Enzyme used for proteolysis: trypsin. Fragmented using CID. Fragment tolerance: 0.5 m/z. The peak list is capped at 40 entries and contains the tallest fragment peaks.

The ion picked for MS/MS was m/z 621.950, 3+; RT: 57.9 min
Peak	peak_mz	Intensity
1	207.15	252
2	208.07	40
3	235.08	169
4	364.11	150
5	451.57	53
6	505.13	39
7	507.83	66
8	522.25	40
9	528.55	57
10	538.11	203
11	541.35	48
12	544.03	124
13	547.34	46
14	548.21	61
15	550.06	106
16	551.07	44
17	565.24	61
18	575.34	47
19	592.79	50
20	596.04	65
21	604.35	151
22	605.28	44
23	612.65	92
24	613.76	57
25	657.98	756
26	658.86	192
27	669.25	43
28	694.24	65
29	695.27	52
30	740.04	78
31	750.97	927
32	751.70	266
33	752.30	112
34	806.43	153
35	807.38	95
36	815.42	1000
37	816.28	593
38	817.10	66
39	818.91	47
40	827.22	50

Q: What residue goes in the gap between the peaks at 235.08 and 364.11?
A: The spacing of 129.03 matches glutamate (E), whose residue mass is 129.04.

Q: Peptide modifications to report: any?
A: The answer is no.

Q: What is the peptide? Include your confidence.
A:
#1 SFEWGQDLESHEMLR	very high, 99%

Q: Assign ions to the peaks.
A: 815.42 = y(13)++, 750.97 = y(12)++, 657.98 = y(11)++, 207.15 = a(2)+, 235.08 = b(2)+, 806.43 = y(13)-H2O++, 364.11 = b(3)+, 544.03 = y(13)+++, 550.06 = b(4)+, 507.83 = y(8)++, 565.24 = y(9)++, 548.21 = y(4)+, 551.07 = b(4)+ M+1

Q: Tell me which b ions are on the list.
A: b2, b3 and b4.